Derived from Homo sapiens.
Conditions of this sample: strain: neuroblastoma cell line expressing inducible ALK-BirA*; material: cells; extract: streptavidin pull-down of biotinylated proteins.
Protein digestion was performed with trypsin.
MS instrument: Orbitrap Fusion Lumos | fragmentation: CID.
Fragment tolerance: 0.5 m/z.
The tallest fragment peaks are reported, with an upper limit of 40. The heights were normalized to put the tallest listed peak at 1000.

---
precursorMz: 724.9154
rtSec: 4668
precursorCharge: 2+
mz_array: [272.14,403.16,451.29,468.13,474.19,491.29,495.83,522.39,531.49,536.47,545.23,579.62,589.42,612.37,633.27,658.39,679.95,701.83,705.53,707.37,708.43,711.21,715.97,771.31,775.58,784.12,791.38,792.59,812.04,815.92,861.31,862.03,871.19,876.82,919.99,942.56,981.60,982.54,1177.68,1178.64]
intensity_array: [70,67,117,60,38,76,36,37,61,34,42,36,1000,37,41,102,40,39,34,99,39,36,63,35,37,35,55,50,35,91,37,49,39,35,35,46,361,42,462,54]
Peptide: DGVPVPLIIAAGGGGR (fairly confident)
Molecular formula: C64H109N19O19
Explained intensity: 65%
Cleavages seen: 6 of 15
Protein's organism: Homo sapiens
Stretches of unproven order: D1-V3, P4-V5, P6-I8, G12-R16
Ion assignments: 403.16: y5, 468.13: b5, 474.19: y6, 491.29: y11^2, 545.23: y7, 589.42: y13^2, 658.39: y8, 715.97: prec-H2O^2, 791.38: b8, 981.60: y11, 982.54: y11 iso1, 1177.68: y13, 1178.64: y13 iso1